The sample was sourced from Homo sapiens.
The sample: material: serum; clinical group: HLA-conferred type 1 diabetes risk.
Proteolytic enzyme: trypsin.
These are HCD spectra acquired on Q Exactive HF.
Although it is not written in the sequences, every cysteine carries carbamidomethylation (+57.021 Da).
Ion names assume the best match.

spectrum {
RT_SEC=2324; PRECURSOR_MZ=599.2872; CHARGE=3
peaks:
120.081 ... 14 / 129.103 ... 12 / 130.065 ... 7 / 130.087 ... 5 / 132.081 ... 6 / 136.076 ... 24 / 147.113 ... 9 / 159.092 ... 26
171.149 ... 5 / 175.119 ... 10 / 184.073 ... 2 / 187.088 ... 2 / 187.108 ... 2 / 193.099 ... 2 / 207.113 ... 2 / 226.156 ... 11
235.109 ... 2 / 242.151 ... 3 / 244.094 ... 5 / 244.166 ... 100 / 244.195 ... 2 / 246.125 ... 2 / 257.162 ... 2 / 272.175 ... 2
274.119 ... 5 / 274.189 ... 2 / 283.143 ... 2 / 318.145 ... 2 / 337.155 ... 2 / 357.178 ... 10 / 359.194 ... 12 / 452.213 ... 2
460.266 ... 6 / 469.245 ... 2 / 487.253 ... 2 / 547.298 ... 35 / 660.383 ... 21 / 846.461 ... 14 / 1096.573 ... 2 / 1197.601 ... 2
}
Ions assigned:
ion	m/z
y1 +R	175.119
y2 +V	274.189
y3 +W	460.266
y4 +S	547.298
y5 +I	660.383
y6 +W	846.461
y8 +SY	1096.573
y9 +T	1197.601
y2-NH3	257.162
b3-H2O	184.073
SF-CO internal	207.113
SF internal	235.109
SW-CO internal	246.125
SW internal	274.119
immonium F	120.081
immonium Y	136.076
immonium W	159.092
Rank 1: GSGYSFTSYWISWVR (confident)
Theoretical neutral mass: 1794.8366 Da
Precursor error: +1.8 ppm
Bond coverage: 8 of 14
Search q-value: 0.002
Organism: Homo sapiens
Neutral mass: 1794.840 Da
Residues whose order the peaks leave open: G1-F6, S8-Y9